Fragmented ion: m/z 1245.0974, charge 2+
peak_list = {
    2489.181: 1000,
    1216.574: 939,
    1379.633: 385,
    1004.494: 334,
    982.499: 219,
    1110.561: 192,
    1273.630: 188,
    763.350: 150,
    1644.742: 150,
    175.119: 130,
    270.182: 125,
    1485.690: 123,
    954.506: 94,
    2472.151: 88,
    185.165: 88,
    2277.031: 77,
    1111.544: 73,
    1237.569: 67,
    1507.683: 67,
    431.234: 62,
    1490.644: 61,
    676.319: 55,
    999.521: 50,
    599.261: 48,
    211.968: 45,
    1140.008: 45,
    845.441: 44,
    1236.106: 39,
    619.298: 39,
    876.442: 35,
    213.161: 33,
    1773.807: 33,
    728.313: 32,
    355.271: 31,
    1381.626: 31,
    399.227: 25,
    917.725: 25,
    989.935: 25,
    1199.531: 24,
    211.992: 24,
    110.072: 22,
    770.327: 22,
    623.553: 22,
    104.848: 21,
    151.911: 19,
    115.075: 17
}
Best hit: LVGLEGFEHQYPDQLSGGMQQR
Posterior probability: 0.99
Alternative assignments: nothing close
Mods: none | Elemental formula: C108H165N31O35S | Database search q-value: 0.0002 | Measured neutral mass: 2488.180 Da | Order not fixed by the main ion series: L1-V2, L4-F7, P12-D13, G18-M19
Annotation: 2489.181 -> precursor | 1216.574 -> y_11 | 1379.633 -> y_12 | 1004.494 -> y_9 | 982.499 -> b_9 | 1110.561 -> b_10 | 1273.630 -> b_11 | 763.350 -> y_7 | 1644.742 -> y_14 | 175.119 -> y_1 | 270.182 -> b_3 | 1485.690 -> b_13 | 954.506 -> a_9 | 185.165 -> a_2 | 2277.031 -> y_20 | 1507.683 -> y_13 | 431.234 -> y_3 | 1490.644 -> y_13-NH3 | 676.319 -> y_6 | 845.441 -> b_8 | 1236.106 -> precursor-H2O++ | 619.298 -> y_5 | 876.442 -> y_8 | 213.161 -> b_2 | 1773.807 -> y_15 | 399.227 -> internal-VGLE | 1199.531 -> y_11-NH3 | 110.072 -> imm(H)

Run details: Species sampled: Bacillus subtilis subsp. subtilis str. 168. Recorded for this sample: strain: 168. The enzyme used for digestion was trypsin. Spectra from Q Exactive.